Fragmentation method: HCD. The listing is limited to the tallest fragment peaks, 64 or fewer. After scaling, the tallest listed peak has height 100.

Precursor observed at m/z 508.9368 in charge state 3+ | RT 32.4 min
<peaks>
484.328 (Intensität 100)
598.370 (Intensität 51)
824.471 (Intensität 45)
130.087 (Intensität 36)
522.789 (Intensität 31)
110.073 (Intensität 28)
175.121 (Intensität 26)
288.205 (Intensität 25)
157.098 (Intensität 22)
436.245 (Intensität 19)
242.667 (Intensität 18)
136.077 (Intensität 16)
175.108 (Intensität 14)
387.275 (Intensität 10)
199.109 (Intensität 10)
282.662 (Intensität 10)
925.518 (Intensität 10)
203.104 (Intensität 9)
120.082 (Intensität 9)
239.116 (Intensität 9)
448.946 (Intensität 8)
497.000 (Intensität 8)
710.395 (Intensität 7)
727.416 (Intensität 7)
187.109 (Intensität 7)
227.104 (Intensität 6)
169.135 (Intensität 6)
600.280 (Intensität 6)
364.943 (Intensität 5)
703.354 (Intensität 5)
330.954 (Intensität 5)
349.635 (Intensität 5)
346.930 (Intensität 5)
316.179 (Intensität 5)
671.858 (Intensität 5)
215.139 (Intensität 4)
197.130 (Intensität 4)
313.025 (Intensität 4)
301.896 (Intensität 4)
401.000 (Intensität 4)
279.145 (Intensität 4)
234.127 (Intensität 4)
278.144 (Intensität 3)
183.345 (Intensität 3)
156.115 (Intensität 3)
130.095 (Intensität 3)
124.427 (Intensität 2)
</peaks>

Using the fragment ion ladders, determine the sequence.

The uncharged mass of the precursor at m/z 508.9368 (3+) is 1523.789 Da.

y series, C-terminal residue first, counted from water plus a proton (19.018):
y1 175.121: +156.103 = R
y2 288.205: +113.084 = L/I
y3 387.275: +99.070 = V
y4 484.328: +97.053 = P
y5 598.370: +114.042 = N
y6 727.416: +129.046 = E
y7 824.471: +97.055 = P
y8 925.518: +101.047 = T
Subtracting the last y ion from MH+: 599.28 = a gap of unknown composition

Reading from the N-terminal end, the b series starts at a proton (1.007):
b2 203.104: +202.097 = a gap, perhaps A + M, or T + T
b? 600.280: +397.176 = a gap of unknown composition

Putting the steps together: {202.097}{397.176}TPENPVLR. This is not a full sequence. Each L may be isoleucine.

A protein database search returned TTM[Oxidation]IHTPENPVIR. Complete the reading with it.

202.097 Da is TT, whose residues add up to 202.095.
397.176 Da is M[Oxidation]IH, whose residues add up to 397.178.
Its calculated mass is 1523.777 Da, and the precursor gives 1523.789.

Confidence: firm, 99%
Identified fragments:
175.121,y1
288.205,y2
387.275,y3
484.328,y4
242.667,y4^2
598.370,y5
727.416,y6
824.471,y7
925.518,y8
203.104,b2
600.280,b5
710.395,y6-NH3
522.789,y9-H2O^2
175.108,a2
169.135,int PV-CO
197.130,int PV
199.109,int TP
227.104,int PE
239.116,int HT
110.073,imm(H)